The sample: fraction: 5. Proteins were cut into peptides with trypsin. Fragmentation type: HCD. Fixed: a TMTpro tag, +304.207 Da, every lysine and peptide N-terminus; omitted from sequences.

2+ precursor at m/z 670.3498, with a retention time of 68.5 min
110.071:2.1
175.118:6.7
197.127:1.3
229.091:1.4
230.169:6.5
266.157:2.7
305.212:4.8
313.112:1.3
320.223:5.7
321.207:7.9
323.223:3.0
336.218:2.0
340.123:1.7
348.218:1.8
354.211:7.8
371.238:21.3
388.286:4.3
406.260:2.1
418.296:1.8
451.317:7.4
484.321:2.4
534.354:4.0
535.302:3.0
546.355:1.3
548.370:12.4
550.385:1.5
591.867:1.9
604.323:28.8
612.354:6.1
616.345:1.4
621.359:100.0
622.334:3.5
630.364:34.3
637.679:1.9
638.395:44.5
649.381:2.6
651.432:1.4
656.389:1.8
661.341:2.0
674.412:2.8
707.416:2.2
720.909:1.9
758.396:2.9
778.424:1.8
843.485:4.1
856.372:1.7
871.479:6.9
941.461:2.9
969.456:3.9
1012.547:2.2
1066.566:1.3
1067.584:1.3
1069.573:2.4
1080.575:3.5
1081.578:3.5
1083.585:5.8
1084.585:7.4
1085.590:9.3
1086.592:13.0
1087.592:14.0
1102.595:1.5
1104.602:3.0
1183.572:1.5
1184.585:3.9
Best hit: TES[Phospho]PGIPVR
Estimated probability: 0.99
Mods: phosphorylation on S3 | Molecular formula: C49[13C]7H96N13[15N]2O20P | Bond coverage: 6 of 8
Peak annotations:
175.118 y1+ +R
371.238 y3+ +PV
484.321 y4+ +I
638.395 y6+ +PG
406.260 b1+ +T
535.302 b2+ +E
856.372 b5+ +S[Phospho]PG
969.456 b6+ +I
354.211 y3-NH3+
707.416 y7-H3PO4+
604.323 b3-H3PO4+
758.396 b5-H3PO4+
871.479 b6-H3PO4+
941.461 a6+
621.359 p-H3PO4++
661.341 p-H2O++
197.127 internal-PV
305.212 tag ion